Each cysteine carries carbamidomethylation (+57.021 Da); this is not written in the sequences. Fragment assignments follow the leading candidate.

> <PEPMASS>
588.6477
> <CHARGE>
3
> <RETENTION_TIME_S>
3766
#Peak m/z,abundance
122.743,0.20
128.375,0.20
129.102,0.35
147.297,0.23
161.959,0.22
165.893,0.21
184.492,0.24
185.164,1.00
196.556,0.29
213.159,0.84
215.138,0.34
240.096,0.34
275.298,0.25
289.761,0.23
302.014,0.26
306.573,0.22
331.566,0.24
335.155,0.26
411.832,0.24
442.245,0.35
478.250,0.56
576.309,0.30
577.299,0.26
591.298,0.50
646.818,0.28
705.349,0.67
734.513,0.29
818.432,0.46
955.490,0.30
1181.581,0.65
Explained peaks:
  185.16 a2
  213.16 b2
  478.25 y9²⁺
  576.31 y6
  591.30 y11²⁺
  646.82 y12-NH3²⁺
  705.35 y7
  818.43 y8
  955.49 y9
  1181.58 y11
Sequence: LVLEQPEHLETAATGR
Conf.: 90%
Modified residues: none
Molecular formula: C76H126N22O26
Calculated mass: 1762.9214 Da
Intensity explained: 51%
Backbone bonds with an ion: 6 of 15
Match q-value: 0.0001
Protein's organism: Sparus aurata
Neutral mass: 1762.921 Da

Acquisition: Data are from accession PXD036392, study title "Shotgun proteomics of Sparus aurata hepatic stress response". The sample comes from Sparus aurata. Proteolytic enzyme: trypsin. Instrument used: Q Exactive.